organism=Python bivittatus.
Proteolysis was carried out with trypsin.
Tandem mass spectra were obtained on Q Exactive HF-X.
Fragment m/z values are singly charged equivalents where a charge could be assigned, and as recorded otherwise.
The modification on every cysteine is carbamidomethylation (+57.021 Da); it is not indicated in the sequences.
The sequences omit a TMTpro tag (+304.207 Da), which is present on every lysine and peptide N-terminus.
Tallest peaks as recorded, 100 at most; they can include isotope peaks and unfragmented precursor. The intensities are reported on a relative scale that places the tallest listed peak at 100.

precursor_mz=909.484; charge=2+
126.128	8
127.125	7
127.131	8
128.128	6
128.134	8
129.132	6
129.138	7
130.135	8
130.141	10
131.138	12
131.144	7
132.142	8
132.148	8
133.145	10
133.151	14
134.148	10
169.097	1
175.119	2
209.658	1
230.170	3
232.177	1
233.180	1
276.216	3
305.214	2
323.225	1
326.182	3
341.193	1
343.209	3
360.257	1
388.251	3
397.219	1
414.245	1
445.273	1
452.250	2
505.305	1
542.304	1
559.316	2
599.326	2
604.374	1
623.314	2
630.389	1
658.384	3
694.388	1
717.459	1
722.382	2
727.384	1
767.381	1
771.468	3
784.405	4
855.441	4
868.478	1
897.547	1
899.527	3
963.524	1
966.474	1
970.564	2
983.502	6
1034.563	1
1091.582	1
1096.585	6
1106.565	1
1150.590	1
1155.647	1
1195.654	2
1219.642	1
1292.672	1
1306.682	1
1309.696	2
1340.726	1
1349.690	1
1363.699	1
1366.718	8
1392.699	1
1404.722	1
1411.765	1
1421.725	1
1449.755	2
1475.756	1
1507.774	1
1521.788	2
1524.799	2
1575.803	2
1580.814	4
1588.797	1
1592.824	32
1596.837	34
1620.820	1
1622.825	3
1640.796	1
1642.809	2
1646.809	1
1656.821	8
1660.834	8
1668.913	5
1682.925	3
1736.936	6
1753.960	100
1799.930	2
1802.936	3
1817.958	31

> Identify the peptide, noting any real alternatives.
{"M[+15.9949]GNVIQAGQGQAPAR": 0.99}

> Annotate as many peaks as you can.
y1 +R 175.119, y3 +PA 343.209, y4 +A 414.245, y5 +Q 542.304, y6 +G 599.326, y7 +Q 727.384, y8 +G 784.405, y9 +A 855.441, y10 +Q 983.502, y11 +I 1096.585, y12 +V 1195.654, y13 +N 1309.696, y14 +G 1366.718, b1 +M[+15.9949] 452.250, b3 +GN 623.314, b4 +V 722.382, b6 +IQ 963.524, b7 +A 1034.563, b8 +G 1091.582, b9 +Q 1219.642, b11 +GQ 1404.722, b12 +A 1475.756, y3-NH3 326.182, y4-NH3 397.219, y8-NH3 767.381, y10-NH3 966.474, y13-NH3 1292.672, y14-NH3 1349.690, b2-CH4SO 445.273, b3-CH4SO 559.316, b4-CH4SO 658.384, b5-CH4SO 771.468, b6-CH4SO 899.527, b7-CH4SO 970.564, b9-CH4SO 1155.647, b11-CH4SO 1340.726, b12-CH4SO 1411.765, a4 694.388, p 1817.958, tag ion 305.214, reporter ion 126.128, reporter ion 127.125, reporter ion 127.131, reporter ion 128.128, reporter ion 128.134, reporter ion 129.132, reporter ion 129.138, reporter ion 130.135, reporter ion 130.141, reporter ion 131.138, reporter ion 131.144, reporter ion 132.142, reporter ion 132.148, reporter ion 133.145, reporter ion 133.151, reporter ion 134.148

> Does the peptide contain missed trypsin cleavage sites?
Missed sites: 0.